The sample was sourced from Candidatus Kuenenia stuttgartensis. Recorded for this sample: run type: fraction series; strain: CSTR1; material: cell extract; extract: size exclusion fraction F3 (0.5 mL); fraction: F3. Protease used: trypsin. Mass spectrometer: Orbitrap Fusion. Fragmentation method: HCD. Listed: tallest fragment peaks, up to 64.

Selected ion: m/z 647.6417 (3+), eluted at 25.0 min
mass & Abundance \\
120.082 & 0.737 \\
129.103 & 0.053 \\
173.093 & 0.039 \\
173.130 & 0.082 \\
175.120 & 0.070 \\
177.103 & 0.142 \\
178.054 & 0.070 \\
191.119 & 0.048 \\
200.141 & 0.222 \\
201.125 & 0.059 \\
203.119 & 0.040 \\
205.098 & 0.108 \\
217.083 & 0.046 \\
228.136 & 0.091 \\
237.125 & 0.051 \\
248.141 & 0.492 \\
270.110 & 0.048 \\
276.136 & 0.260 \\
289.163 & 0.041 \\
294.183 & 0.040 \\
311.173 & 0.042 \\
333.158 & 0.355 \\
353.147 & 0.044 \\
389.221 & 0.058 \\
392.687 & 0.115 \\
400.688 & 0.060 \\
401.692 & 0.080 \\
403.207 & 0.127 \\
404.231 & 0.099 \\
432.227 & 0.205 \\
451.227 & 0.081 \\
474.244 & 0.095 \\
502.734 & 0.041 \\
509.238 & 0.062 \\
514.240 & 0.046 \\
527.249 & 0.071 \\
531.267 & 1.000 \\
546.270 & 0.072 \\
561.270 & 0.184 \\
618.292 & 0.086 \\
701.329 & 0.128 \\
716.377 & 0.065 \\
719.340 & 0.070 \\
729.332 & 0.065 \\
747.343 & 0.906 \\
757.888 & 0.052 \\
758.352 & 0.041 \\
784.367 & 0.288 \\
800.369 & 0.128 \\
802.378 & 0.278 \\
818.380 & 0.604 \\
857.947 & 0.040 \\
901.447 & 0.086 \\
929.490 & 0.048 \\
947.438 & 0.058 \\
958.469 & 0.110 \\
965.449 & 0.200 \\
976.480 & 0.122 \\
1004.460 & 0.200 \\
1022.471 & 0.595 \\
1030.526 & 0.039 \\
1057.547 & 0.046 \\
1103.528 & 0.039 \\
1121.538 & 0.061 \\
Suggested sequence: (+57.02)-AFGVEGTTVGFATDGANNR, more likely than not
Observed mass: 1939.903 Da
What each peak is:
- immonium F, 120.082
- int. AT, 173.093
- int. TV-CO, 173.130
- y1, 175.120
- int. FG-CO, 177.103
- int. TV, 201.125
- int. FG, 205.098
- int. TD, 217.083
- a2, 248.141
- b2, 276.136
- y2, 289.163
- b3, 333.158
- y8-H2O^2+, 400.688
- y3, 403.207
- a4, 404.231
- b4, 432.227
- y4, 474.244
- y10-H2O^2+, 502.734
- y5-NH3, 514.240
- y5, 531.267
- b5, 561.270
- b6, 618.292
- b7-H2O, 701.329
- b7, 719.340
- y7-H2O, 729.332
- y7, 747.343
- y8-H2O, 800.369
- b8-H2O, 802.378
- y8, 818.380
- b9-H2O, 901.447
- y9-H2O, 947.438
- b10-H2O, 958.469
- y9, 965.449
- b10, 976.480
- y10-H2O, 1004.460
- y10, 1022.471
- y11-H2O, 1103.528
- y11, 1121.538